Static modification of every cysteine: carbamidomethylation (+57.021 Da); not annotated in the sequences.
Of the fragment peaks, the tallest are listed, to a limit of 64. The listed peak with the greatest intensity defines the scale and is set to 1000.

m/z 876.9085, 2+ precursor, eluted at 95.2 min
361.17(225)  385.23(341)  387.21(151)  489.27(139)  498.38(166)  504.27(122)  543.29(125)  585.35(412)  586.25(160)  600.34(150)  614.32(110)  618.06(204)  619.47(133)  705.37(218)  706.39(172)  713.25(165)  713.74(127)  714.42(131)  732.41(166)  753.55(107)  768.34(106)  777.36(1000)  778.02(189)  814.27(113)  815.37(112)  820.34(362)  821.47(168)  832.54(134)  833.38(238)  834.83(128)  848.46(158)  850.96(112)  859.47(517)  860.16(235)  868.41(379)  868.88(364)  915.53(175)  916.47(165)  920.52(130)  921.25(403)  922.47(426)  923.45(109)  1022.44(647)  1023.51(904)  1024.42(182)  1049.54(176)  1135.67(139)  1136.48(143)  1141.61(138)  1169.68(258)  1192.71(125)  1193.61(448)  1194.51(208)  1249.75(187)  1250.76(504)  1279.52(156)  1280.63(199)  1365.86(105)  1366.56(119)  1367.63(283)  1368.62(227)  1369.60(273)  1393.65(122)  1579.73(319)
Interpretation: SIWSSGLTTDSEQWR
Confidence in the match: 0.99
Modified residues: none
Molecular formula: C76H113N21O27
Precursor mass error: -5.1 ppm
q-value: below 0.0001
Observed mass: 1751.802 Da
Order taken from the database: I2-W3, G6-L7, S11-E12, W14-R15
Peak identities:
361.17: y2
387.21: b3
489.27: y3
543.29: b5-18
600.34: b6-18 or y4-18
618.06: y4 or b6
705.37: y5
713.25: b7-18
814.27: b8-18
820.34: y6
821.47: y6+i
832.54: b8
833.38: y14^2
868.88: precursor-17^2
915.53: b9-18
921.25: y7
1022.44: y8
1135.67: y9 or b11
1192.71: y10
1279.52: y11
1366.56: y12

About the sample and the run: In terms of species, the sample is from Prymnesium parvum. The sample: strain: 12B1; material: lyophilized cell pellet; extract: tryptic peptides (urea/SDS lysate). Proteins were subjected to digestion with trypsin. Which instrument and fragmentation? Orbitrap Fusion and CID. Fragment m/z values are accurate only to about 0.5.